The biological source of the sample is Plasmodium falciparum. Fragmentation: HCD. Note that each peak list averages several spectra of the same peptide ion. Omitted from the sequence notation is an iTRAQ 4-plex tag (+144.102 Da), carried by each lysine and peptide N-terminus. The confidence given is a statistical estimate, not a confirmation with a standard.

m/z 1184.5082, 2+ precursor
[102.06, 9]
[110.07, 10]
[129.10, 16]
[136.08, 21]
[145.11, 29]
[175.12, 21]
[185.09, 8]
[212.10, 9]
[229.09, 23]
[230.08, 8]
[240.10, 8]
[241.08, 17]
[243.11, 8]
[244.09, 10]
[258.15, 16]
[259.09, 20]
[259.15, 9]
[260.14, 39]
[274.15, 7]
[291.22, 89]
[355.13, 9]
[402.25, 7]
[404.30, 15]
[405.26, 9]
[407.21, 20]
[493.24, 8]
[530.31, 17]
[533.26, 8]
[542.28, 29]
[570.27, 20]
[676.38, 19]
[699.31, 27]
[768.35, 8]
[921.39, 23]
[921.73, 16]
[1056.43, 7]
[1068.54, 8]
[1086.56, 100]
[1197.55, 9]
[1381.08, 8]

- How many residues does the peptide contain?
  Residues: 16.

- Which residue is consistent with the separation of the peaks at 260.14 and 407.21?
  Spacing 147.07 -> phenylalanine (F), residue mass 147.07.

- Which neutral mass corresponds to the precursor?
  2367.002 Da, which is the difference m/z − 1.00728 multiplied by 2.

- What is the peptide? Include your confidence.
  DFYENENDNYEDEQQK
Confidence in the match: 0.99

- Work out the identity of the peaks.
    291.22 y1
  676.38 y4
  1197.55 y8
  260.14 b1
  407.21 b2
  570.27 b3
  699.31 b4
  402.25 y2-NH3
  530.31 y3-NH3
  542.28 a3
  230.08 int ND
  244.09 int EN
  102.06 imm E
  136.08 imm Y
  145.11 whole tag